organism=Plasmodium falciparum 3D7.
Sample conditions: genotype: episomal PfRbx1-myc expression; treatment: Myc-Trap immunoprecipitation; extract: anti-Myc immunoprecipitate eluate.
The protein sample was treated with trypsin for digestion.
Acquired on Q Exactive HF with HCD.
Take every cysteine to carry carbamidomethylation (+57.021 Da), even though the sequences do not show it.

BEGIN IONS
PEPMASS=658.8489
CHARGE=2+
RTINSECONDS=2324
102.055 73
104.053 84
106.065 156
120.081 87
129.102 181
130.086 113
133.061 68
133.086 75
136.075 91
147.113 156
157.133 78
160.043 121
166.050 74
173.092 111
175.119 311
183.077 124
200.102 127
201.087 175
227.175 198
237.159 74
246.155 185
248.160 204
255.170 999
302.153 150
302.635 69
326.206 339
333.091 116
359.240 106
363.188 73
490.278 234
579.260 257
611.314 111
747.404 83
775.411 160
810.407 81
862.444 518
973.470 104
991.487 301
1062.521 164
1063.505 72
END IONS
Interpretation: [Formyl]-ILAESDGIMIAR (prob. 80%)
Precursor neutral mass: 1315.683 Da
Peaks accounted for: [(102.055, "E immonium"), (104.053, "M immonium"), (173.092, "internal AE-CO"), (175.119, "y(1)"), (183.077, "internal AE-H2O"), (201.087, "internal AE"), (227.175, "a(2)"), (237.159, "b(2)-H2O"), (246.155, "y(2)"), (255.170, "b(2)"), (302.153, "internal GIM"), (326.206, "b(3)"), (359.240, "y(3)"), (490.278, "y(4)"), (775.411, "y(7)"), (862.444, "y(8)"), (973.470, "y(9)-H2O"), (991.487, "y(9)"), (1062.521, "y(10)")]